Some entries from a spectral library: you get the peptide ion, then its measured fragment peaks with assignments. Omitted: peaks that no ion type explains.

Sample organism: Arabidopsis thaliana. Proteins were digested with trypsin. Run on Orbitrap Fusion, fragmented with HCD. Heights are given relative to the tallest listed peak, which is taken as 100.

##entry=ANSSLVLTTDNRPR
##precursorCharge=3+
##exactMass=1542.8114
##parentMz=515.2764
Ion m/z | Abund (%) | annotation
----- | ----- | -----
158.0922 | 5 | a2
169.0607 | 20 | b2-17
173.1283 | 3 | int(SL-28)
175.1189 | 5 | y1
185.1647 | 10 | int(LV-28)
186.0872 | 27 | b2
201.1235 | 5 | int(SL)
202.0822 | 3 | int(NS)
213.1597 | 7 | int(LV)
215.1389 | 3 | int(LT)
255.1085 | 4 | b3-18
256.0926 | 4 | b3-17
270.1451 | 15 | int(SSL-18)
271.6618 | 41 | y4^2
272.1698 | 14 | y2
273.1197 | 5 | b3
288.1555 | 6 | int(SSL)
300.1920 | 4 | int(SLV)
343.1257 | 4 | b4-17
379.6990 | 4 | y6^2
387.2243 | 5 | int(SSLV)
430.2224 | 21 | y7^2
477.7602 | 4 | y8-18^2
486.7645 | 66 | y8^2
525.2881 | 5 | y4-17
527.2906 | 3 | y9-18^2
527.7896 | 4 | y9-17^2
536.2987 | 89 | y9^2
542.3156 | 19 | y4
592.8402 | 59 | y10^2
627.3531 | 5 | y11-18^2
636.3562 | 47 | y11^2
640.3174 | 4 | y5-17
657.3420 | 3 | y5
670.8658 | 11 | y12-18^2
679.8715 | 100 | y12^2
727.8870 | 6 | y13-18^2
728.3824 | 10 | y13-17^2
736.8922 | 15 | y13^2
741.3643 | 8 | y6-17
758.3877 | 6 | y6
842.4084 | 14 | y7-17
859.4348 | 12 | y7
955.4928 | 12 | y8-17
972.5176 | 9 | y8
1054.5616 | 4 | y9-17
1071.5851 | 3 | y9
Probability correct: 99%

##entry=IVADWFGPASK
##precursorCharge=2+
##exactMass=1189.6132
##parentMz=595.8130
Ion m/z | Abund (%) | annotation
----- | ----- | -----
86.0961 | 47 | imm L/I
120.0808 | 4 | imm F
129.1023 | 4 | y1-18
130.0860 | 4 | y1-17
147.1120 | 5 | y1
159.0915 | 9 | imm W
185.1647 | 100 | a2
213.1597 | 45 | b2
216.1345 | 3 | y2-18
234.1447 | 9 | y2
286.1428 | 4 | int(VAD)
373.1505 | 10 | int(ADW)
402.2352 | 25 | y4
459.2571 | 38 | y5
606.3272 | 31 | y6
792.4043 | 31 | y7
907.4340 | 26 | y8
978.4702 | 94 | y9
1077.5425 | 17 | y10
Probability correct: 99%

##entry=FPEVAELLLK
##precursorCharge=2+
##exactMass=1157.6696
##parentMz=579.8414
Ion m/z | Abund (%) | annotation
----- | ----- | -----
86.0957 | 9 | imm L/I
120.0801 | 35 | imm F
129.1015 | 7 | y1-18
130.0857 | 8 | y1-17
147.1121 | 15 | y1
199.1068 | 17 | int(PE-28)
217.1328 | 27 | a2
227.1018 | 32 | int(PE)
243.1341 | 6 | int(EL)
245.1273 | 16 | b2
260.1956 | 15 | y2
314.1694 | 7 | int(AEL)
326.1704 | 12 | int(PEV)
373.2803 | 9 | y3
374.1702 | 10 | b3
397.2076 | 7 | int(PEVA)
413.2415 | 5 | int(VAEL)
427.2553 | 7 | int(AELL)
486.3666 | 8 | y4
497.3038 | 5 | y9-18^2
506.3073 | 100 | y9^2
526.2499 | 6 | int(PEVAE)
615.4066 | 5 | y5
639.3381 | 11 | int(PEVAEL)
686.4435 | 25 | y6
785.5108 | 46 | y7
914.5548 | 48 | y8
1011.6075 | 12 | y9
1012.5699 | 4 | b9
Probability correct: 99%

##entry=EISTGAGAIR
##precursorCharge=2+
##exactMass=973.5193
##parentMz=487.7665
Ion m/z | Abund (%) | annotation
----- | ----- | -----
84.0443 | 4 | imm E-18
86.0962 | 22 | imm L/I
102.0547 | 9 | a1
129.0656 | 8 | int(GA)
141.0656 | 3 | int(TG-18)
159.0760 | 4 | int(TG)
161.0920 | 9 | int(ST-28)
171.0762 | 7 | int(ST-18)
175.1189 | 14 | y1
189.0865 | 4 | int(ST)
215.1389 | 83 | a2
225.1230 | 9 | b2-18
243.1337 | 8 | b2
257.1229 | 2 | int(GAGA)
271.1765 | 4 | y2-17
288.2037 | 5 | y2
312.1556 | 8 | b3-18
323.1879 | 3 | y7^2
330.1653 | 2 | b3
357.6992 | 5 | y8-18^2
359.2398 | 3 | y3
399.2363 | 2 | y4-17
416.2616 | 30 | y4
527.2891 | 3 | y6-17
544.3206 | 65 | y6
645.3678 | 30 | y7
714.3920 | 4 | y8-18
715.3726 | 2 | y8-17
732.3990 | 100 | y8
Probability correct: 99%

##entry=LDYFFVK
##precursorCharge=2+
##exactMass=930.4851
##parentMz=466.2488
Ion m/z | Abund (%) | annotation
----- | ----- | -----
84.0804 | 3 | imm K-17
86.0961 | 100 | imm L/I
120.0806 | 14 | imm F
129.1019 | 10 | y1-18
130.0860 | 7 | y1-17
136.0756 | 20 | imm Y
147.1129 | 11 | y1
201.1234 | 20 | a2
229.1183 | 12 | b2
246.1813 | 15 | y2
251.1027 | 6 | int(DY-28)
267.1493 | 6 | int(FF-28)
279.0981 | 12 | int(DY)
283.1444 | 11 | int(YF-28)
295.1442 | 9 | int(FF)
311.1393 | 23 | int(YF)
392.1788 | 3 | b3
393.2505 | 19 | y3
394.2099 | 3 | int(FFV)
426.1664 | 28 | int(DYF)
458.2074 | 15 | int(YFF)
540.3190 | 12 | y4
573.2361 | 7 | int(DYFF)
703.3822 | 19 | y5
818.4094 | 25 | y6
Probability correct: 99%